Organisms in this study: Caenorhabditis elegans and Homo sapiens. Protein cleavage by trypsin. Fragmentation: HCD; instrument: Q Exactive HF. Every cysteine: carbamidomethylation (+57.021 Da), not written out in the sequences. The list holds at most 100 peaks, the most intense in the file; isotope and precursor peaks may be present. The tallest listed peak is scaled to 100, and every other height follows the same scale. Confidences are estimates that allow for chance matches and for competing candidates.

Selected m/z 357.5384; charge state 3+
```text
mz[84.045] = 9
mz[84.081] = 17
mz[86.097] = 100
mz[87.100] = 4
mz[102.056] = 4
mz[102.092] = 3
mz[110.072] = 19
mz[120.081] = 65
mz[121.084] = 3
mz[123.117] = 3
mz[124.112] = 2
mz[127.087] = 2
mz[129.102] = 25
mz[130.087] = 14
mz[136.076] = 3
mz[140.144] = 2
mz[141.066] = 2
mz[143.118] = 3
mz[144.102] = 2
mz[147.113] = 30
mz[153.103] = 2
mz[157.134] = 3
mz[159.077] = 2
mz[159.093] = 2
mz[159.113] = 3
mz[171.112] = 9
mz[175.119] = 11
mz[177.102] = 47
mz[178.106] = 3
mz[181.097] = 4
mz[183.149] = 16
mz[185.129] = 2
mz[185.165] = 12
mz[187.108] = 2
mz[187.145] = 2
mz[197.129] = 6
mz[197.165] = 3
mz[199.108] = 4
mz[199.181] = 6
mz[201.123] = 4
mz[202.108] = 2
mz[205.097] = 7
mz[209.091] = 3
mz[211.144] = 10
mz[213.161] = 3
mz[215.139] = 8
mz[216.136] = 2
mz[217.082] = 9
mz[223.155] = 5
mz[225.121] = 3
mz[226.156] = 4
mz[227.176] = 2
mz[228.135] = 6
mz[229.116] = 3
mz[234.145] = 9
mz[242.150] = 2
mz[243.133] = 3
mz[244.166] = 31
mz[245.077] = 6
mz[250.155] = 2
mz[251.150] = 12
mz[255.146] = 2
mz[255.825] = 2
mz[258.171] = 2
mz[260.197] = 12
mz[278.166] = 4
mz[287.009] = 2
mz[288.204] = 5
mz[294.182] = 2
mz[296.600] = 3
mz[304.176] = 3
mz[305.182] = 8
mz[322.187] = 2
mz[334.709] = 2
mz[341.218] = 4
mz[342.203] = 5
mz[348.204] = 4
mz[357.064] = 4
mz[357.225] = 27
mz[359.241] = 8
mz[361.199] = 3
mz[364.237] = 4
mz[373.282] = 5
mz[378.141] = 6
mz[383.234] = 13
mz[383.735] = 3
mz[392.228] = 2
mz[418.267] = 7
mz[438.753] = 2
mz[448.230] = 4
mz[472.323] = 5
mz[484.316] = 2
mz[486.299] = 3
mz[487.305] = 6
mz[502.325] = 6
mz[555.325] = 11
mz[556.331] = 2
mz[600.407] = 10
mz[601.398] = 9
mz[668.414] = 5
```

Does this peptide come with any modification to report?
No, none.

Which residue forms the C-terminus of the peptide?
That is lysine (K).

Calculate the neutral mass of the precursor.
1069.593 Da, calculated as (m/z − 1.00728) × 3.

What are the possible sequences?
GFTPLHLASK
Est. probability: 99%

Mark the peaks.
- 147.113: y1
- 234.145: y2
- 305.182: y3
- 418.267: y4
- 555.325: y5
- 278.166: y5++
- 668.414: y6
- 334.709: y6++
- 383.234: y7++
- 255.825: y7+++
- 205.097: b2
- 129.102: y1-H2O
- 130.087: y1-NH3
- 216.136: y2-H2O
- 201.123: y4-NH3++
- 177.102: a2
- 141.066: AS-H2O internal
- 157.134: LA-CO internal
- 159.077: AS internal
- 171.112: TP-CO internal
- 181.097: TP-H2O internal
- 183.149: PL-CO internal
- 185.129: LA internal
- 199.108: TP internal
- 211.144: PL internal
- 223.155: LH-CO internal
- 251.150: LH internal
- 322.187: HLA internal
- 348.204: PLH internal
- 364.237: LHL internal
- 84.081: K-NH3 immonium
- 86.097: L/I immonium
- 110.072: H immonium
- 120.081: F immonium
- 87.100: L/I immonium iso1
- 121.084: F immonium iso1
- 178.106: a2 iso1
- 383.735: y7++ iso1
- 556.331: y5 iso1